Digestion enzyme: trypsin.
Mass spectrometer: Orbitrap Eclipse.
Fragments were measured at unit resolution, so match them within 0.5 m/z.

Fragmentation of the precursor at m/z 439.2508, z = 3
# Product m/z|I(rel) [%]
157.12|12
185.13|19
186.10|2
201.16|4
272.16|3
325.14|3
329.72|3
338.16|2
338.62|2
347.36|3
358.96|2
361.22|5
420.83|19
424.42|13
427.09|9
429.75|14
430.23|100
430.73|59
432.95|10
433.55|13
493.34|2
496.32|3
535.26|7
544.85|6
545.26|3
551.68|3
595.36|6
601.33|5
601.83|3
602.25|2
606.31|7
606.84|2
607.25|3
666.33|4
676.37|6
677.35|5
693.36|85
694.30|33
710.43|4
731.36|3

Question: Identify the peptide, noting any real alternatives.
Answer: NLKHIDVTFTK
Chance of being right: 99%

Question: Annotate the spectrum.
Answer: precursor-H2O+++ 433.55, b5+ 606.31, y9++ 544.85, y5+ 595.36, y10++ 601.33, b6++ 361.22, y6+ 710.43, y4+ 496.32, b4+ 493.34, b3-H2O+ 338.16

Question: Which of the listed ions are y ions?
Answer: y4, y5, y6, y9 and y10.

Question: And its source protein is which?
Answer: Large ribosomal subunit protein uL6A (RPL9A, P05738), residues 37 to 47; number of other genes with the same peptide: 1.